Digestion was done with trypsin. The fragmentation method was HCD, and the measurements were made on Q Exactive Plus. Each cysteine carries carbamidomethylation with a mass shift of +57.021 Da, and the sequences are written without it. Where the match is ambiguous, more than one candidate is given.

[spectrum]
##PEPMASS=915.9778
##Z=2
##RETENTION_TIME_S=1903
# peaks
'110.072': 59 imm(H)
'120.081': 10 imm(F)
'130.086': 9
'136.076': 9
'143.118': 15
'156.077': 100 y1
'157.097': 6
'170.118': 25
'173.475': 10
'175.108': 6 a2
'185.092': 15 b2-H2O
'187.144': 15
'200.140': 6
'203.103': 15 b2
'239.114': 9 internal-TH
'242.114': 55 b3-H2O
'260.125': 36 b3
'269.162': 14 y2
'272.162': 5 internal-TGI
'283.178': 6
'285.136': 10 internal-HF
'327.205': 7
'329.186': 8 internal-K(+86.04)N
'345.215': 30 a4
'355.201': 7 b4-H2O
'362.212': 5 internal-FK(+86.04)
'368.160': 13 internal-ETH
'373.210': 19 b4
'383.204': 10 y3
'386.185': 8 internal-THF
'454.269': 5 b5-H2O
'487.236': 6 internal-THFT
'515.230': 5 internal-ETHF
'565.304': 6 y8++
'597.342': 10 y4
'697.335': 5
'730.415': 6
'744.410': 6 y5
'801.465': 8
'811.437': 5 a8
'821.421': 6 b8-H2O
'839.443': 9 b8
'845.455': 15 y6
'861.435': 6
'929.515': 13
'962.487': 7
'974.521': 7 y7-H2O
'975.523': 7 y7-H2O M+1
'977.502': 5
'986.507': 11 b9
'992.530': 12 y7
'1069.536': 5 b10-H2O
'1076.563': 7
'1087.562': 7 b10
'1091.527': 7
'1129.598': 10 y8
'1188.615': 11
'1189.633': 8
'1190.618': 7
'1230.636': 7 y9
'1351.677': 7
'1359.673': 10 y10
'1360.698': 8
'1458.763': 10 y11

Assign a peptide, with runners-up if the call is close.
TTGIVETHFTFK(+86.04)NLH
Estimated probability: 0.90

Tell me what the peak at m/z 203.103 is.
Assignment for m/z 203.103: b2, i.e. the first 2 residues (TT), charge 1+.

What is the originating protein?
Guanine nucleotide-binding protein G(o) subunit alpha (Gnao1, P18872), residues 182 to 196.

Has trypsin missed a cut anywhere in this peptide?
No.

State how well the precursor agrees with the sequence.
A theoretical m/z of 915.9729 puts the error at +5.4 ppm.